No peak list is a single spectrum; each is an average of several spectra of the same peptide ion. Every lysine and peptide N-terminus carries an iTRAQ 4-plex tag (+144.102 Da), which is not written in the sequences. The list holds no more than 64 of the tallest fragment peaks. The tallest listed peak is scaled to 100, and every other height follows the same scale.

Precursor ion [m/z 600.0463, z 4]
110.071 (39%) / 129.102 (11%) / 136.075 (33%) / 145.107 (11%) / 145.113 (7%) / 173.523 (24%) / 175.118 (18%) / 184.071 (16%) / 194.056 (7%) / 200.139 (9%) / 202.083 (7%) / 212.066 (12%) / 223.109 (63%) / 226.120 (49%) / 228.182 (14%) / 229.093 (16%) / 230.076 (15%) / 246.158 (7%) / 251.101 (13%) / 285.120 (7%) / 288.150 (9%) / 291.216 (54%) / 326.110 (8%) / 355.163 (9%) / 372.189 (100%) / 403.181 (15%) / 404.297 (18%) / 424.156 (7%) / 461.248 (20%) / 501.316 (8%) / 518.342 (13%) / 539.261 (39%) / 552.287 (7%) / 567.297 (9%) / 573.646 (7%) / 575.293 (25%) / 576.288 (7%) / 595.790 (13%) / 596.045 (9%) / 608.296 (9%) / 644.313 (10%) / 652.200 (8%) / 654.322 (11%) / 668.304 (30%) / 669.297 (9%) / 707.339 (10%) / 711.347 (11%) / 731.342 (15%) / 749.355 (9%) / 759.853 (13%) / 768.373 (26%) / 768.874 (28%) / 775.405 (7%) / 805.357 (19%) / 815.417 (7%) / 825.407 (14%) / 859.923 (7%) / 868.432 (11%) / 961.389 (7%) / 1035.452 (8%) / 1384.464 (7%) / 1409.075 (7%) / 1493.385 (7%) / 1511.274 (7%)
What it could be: {"TSQNSSINNKTEHESYNR": "99%"}
Modified residues: only the fixed ones
Elemental formula: C92[13C]6H157N31[15N]2O37
Matched intensity: 44%
Residues whose order the peaks leave open: S2-Q3, T11-E12, S15-N17
Peak assignments: 110.071 -> imm H, 136.075 -> imm Y, 145.107 -> tag ion, 175.118 -> y1+, 246.158 -> b1+, 288.150 -> internal SSI, 403.181 -> y6++, 461.248 -> b3+, 539.261 -> y4+, 575.293 -> b4+, 576.288 -> b4+ isotope, 595.790 -> parent-NH3++++, 596.045 -> parent-NH3++++ isotope, 608.296 -> y14+++, 644.313 -> b5-H2O+, 654.322 -> y9++, 668.304 -> y5+, 669.297 -> y5+ isotope, 711.347 -> y10++, 731.342 -> b6-H2O+, 749.355 -> b6+, 759.853 -> y11-NH3++, 768.373 -> y11++, 768.874 -> y11++ isotope, 805.357 -> y6+, 859.923 -> y13-NH3++, 868.432 -> y13++, 1035.452 -> y8+

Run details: Species sampled: Plasmodium falciparum. How were the ions fragmented? By HCD.